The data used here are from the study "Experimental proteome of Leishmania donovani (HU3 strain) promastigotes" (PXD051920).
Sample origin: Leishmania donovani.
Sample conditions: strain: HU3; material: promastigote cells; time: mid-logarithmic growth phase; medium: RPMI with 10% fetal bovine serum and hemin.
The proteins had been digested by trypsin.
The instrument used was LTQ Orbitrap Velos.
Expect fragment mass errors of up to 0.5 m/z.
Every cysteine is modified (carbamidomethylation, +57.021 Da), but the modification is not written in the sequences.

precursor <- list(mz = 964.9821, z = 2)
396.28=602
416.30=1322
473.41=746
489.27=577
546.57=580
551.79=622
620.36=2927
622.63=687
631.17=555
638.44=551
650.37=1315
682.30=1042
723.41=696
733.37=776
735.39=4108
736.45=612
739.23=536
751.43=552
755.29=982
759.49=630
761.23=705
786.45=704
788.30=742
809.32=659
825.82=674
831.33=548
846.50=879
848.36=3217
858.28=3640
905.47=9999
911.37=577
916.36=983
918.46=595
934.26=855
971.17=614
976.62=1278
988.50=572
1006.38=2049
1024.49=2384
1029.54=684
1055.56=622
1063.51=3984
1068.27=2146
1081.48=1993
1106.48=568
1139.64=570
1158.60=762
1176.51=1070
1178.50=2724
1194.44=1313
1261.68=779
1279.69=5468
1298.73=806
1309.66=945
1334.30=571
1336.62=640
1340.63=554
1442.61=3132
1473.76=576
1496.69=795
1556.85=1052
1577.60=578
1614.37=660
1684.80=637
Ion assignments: 416.30 = y4+, 620.36 = y6+, 735.39 = y7+, 905.47 = y9+, 976.62 = y10+, 1063.51 = y11+, 1178.50 = y12+, 1279.69 = y13+, 1442.61 = y14+, 650.37 = b5+, 751.43 = b6+, 1024.49 = b9+, 1081.48 = b10+, 1194.44 = b11+, 1309.66 = b12+, 1261.68 = y13-H2O+, 733.37 = b6-H2O+, 1006.38 = b9-H2O+, 1176.51 = b11-H2O+, 1496.69 = b14-NH3+, 723.41 = a6+, 848.36 = b7-H2O+ or y8+, 736.45 = y7+ iso1
Candidate: EMILYTDSAGIDGFGLAR (prob. 0.99)
Modified residues: none
Precursor mass error: +7.6 ppm
Explained intensity: 62%
From protein: Succinyl-CoA:3-ketoacid-coenzyme A transferase (CGC20_10225, A0A3Q8IMK1)
Residues: 56-73